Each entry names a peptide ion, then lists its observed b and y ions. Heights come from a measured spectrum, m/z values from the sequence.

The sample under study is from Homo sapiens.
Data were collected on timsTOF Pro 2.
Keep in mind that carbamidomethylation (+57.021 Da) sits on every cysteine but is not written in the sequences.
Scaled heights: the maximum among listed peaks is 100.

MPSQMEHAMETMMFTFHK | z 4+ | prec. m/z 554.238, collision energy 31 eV
340.182 80 y5^2
431.240 55 y3
532.288 50 y4
575.232 37 b5
586.730 100 b10^2
637.254 49 b11^2
679.356 40 y5
810.397 48 y6
841.333 57 b7
941.437 41 y7
1373.605 52 y11

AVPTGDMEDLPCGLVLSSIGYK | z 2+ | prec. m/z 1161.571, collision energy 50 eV
367.198 13 y3
426.235 78 b5
480.282 29 y4
541.262 76 b6
567.314 66 y5
654.346 62 y6
672.302 39 b7
767.430 72 y7
801.345 100 b8
866.498 59 y8
916.372 43 b9
1029.456 64 b10
1036.604 35 y10
1126.509 61 b11
1293.687 89 y12
1406.771 63 y13
1456.645 6 b14
1650.841 19 y15

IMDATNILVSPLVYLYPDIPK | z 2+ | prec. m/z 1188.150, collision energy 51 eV
569.329 55 y5
759.371 94 b7
872.455 70 b8
971.523 33 b9
1008.540 64 y8
1058.555 88 b10
1404.777 100 y12

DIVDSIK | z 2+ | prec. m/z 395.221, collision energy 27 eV
229.118 21 b2
260.197 20 y2
328.187 16 b3
347.229 34 y3
462.256 46 y4
530.246 35 b5
561.324 100 y5
674.408 20 y6

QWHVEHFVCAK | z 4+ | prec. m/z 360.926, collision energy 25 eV
378.181 66 y3
381.192 100 y6^2
477.249 30 y4
532.259 30 b8^2
624.317 85 y5
680.315 67 b5
761.376 38 y6
890.419 18 y7

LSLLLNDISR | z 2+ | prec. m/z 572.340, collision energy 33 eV
262.151 9 y2
314.207 13 b3
375.235 12 y3
427.292 14 b4
490.262 11 y4
540.376 9 b5
604.305 76 y5
717.389 100 y6
830.473 38 y7
943.557 15 y8
1030.589 23 y9

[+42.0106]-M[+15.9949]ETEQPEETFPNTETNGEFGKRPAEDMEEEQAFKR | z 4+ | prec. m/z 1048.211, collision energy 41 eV
319.096 80 b2
420.144 88 b3
549.186 63 b4
677.245 71 b5
774.297 34 b6
778.421 49 y6
1032.383 36 b8
1127.531 100 y19^2
1133.430 52 b9
1167.546 98 y9
1184.553 41 y20^2
1455.670 83 y25^2

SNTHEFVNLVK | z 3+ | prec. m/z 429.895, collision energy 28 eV
359.265 37 y3
473.308 67 y4
493.277 73 y8^2
569.231 84 b5
572.377 53 y5
600.822 74 y10^2
716.300 49 b6
719.445 100 y6
815.368 44 b7
848.488 89 y7
929.411 47 b8
985.547 54 y8
1200.637 6 y10

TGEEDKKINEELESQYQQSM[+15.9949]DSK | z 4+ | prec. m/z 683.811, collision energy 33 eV
417.162 100 b4
583.239 41 y5
711.298 81 y6
788.378 66 b7
801.878 79 b14^2
839.356 86 y7
865.908 80 b15^2
901.463 73 b8
1002.420 59 y8
1119.014 81 b19^2

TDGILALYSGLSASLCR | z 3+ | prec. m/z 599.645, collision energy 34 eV
274.103 33 b3
335.150 24 y2
387.187 25 b4
448.234 19 y3
535.266 60 y4
557.271 24 y10^2
571.309 28 b6
606.303 52 y5
684.393 11 b7
693.335 100 y6
806.419 26 y7
847.456 12 b8
863.440 36 y8
934.488 32 b9
950.472 27 y9
991.509 18 b10
1113.536 6 y10

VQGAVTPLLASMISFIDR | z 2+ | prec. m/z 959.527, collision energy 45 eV
228.134 91 b2
285.156 45 b3
356.193 100 b4
455.261 38 b5
556.309 66 b6
637.330 49 y5
750.414 56 y6
766.446 15 b8
879.530 41 b9
881.455 72 y7
950.567 56 b10
968.487 64 y8
1039.524 74 y9
1152.608 39 y10
1265.692 15 y11
1362.745 26 y12
1463.793 84 y13
1562.861 31 y14
1628.908 23 b16

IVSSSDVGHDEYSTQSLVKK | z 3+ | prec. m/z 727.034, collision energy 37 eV
275.208 54 y2
374.276 55 y3
445.769 79 y8^2
574.392 48 y5
702.451 44 y6
717.865 7 y12^2
746.376 70 y13^2
795.910 100 y14^2
803.499 36 y7
853.423 55 y15^2
890.531 42 y8
896.939 52 y16^2
940.455 74 y17^2
983.971 52 y18^2
1033.505 28 y19^2
1297.663 7 y11

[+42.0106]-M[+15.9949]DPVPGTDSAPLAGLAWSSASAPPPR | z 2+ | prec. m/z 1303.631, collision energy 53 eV
369.224 100 y3
466.277 80 y4
537.314 71 y5
695.383 65 y7
782.416 99 y8
869.448 28 y9
1126.564 66 y11
1367.707 52 y14

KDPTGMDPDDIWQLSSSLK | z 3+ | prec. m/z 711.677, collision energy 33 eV
260.197 26 y2
347.229 20 y3
381.721 21 y7^2
421.689 24 b8^2
434.261 32 y4
442.230 22 b4
474.761 25 y8^2
479.203 19 b9^2
499.251 14 b5
521.293 88 y5
536.716 37 b10^2
593.258 25 b11^2
630.292 52 b6
634.377 54 y6
646.330 2 y11^2
686.298 26 b12^2
694.856 47 y12^2
745.319 44 b7
750.327 44 b13^2
752.370 15 y13^2
762.436 100 y7
806.869 19 b14^2
842.371 8 b8
850.385 27 b15^2
945.451 13 y17^2
948.515 87 y8
957.398 13 b9
1061.599 21 y9
1072.425 29 b10
1176.626 17 y10
1185.509 43 b11
1291.653 12 y11
1371.589 21 b12